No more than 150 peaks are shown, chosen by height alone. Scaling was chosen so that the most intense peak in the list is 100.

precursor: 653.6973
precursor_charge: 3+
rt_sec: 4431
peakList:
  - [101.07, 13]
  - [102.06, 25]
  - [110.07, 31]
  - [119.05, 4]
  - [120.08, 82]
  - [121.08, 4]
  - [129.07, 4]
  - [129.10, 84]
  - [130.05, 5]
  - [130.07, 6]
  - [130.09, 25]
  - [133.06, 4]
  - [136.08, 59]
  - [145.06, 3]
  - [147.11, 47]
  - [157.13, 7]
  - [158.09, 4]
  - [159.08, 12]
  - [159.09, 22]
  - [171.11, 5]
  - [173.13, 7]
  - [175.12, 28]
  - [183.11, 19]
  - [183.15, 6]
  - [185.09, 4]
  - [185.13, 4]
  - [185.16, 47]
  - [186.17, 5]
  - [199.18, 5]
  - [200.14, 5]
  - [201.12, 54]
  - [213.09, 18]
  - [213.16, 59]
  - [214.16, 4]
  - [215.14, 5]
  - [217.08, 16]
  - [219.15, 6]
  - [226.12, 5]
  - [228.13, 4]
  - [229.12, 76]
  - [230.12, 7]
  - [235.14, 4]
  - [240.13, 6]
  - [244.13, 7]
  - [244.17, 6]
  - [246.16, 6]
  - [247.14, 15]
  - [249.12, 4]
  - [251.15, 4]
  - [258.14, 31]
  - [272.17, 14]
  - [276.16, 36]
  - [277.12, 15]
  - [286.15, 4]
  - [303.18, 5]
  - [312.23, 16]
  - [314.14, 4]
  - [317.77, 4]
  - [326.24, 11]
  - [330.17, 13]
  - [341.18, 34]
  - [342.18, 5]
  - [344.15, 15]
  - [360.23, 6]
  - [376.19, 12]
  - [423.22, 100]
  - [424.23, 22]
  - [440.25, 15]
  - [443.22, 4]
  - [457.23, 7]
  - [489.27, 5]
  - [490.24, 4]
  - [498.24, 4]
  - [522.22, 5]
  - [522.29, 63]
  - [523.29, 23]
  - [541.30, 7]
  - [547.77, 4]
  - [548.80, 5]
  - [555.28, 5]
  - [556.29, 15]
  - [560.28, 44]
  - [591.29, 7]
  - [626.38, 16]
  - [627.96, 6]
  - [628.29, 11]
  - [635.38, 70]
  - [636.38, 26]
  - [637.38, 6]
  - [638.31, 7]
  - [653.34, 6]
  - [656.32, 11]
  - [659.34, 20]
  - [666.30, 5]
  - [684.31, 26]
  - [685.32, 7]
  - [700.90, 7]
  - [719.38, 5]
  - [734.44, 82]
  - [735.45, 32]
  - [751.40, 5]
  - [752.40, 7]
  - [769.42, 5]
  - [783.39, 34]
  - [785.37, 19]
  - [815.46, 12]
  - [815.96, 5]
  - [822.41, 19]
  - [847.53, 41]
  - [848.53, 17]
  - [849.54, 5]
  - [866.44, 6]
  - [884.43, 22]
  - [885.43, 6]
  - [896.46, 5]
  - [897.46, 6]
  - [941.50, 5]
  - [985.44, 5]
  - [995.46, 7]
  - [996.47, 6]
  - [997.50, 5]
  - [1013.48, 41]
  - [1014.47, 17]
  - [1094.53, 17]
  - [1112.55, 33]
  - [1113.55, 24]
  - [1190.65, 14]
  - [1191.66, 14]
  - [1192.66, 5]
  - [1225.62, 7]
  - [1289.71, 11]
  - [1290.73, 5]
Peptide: IDTPDKVDEVIVLVFEK
Confidence: firm, 99%
Mods: none; Calculated mass: 1958.0612 Da; Explained intensity: 69%; Backbone bonds with an ion: 12 of 16; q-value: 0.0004; Source protein: Eukaryotic translation initiation factor 4G1, isoform B (eIF4G1, A8DZ29); Residues: 1030-1046; Precursor neutral mass: 1958.070 Da
Peak labels: 102.06 = imm E; 120.08 = imm F; 121.08 = imm F isotope; 129.10 = y1-H2O; 130.09 = y1-NH3; 147.11 = y1; 185.09 = internal PD-CO; 185.16 = internal VI-CO; 186.17 = internal VI-CO isotope; 201.12 = a2; 213.09 = internal PD; 213.16 = internal VI; 214.16 = internal VI isotope; 217.08 = internal DT; 219.15 = internal VF-CO; 229.12 = b2; 244.13 = internal DK; 247.14 = internal VF; 249.12 = internal FE-CO; 258.14 = y2-H2O; 276.16 = y2; 277.12 = internal FE; 312.23 = internal VIV; 314.14 = internal DTP; 326.24 = internal IVL; 330.17 = b3; 341.18 = internal PDK; 342.18 = internal PDK isotope; 344.15 = internal VDE; 360.23 = internal LVF; 376.19 = internal VFE; 423.22 = y3; 424.23 = y3 isotope; 440.25 = internal PDKV; 443.22 = internal VDEV; 457.23 = internal DEVI; 489.27 = internal LVFE; 498.24 = b9-H2O++; 522.29 = y4; 523.29 = y4 isotope; 547.77 = b10-H2O++; 555.28 = internal PDKVD; 635.38 = y5; 636.38 = y5 isotope; 700.90 = y12-NH3++; 734.44 = y6; 735.45 = y6 isotope; 751.40 = b7-H2O; 769.42 = b7; 815.46 = y14++; 815.96 = y14++ isotope; 847.53 = y7; 848.53 = y7 isotope; 849.54 = y7 2nd isotope; 866.44 = b8-H2O; 884.43 = b8; 885.43 = b8 isotope; 995.46 = b9-H2O; 996.47 = b9-H2O isotope; 1013.48 = b9; 1094.53 = b10-H2O; 1112.55 = b10; 1113.55 = b10 isotope; 1190.65 = y10; 1191.66 = y10 isotope; 1192.66 = y10 2nd isotope; 1225.62 = b11

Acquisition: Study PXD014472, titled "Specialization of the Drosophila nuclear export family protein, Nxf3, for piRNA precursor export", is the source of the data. The sample was sourced from Drosophila melanogaster. Sample details: strain: w1118; material: ovary; genotype: wild type (control); time: 3-5 days old; treatment: Nxf3 immunoprecipitation; extract: anti-Nxf3 immunoprecipitate, on-bead trypsin digest. The protease used was trypsin. Fragment spectra were generated by HCD and measured on Q Exactive HF.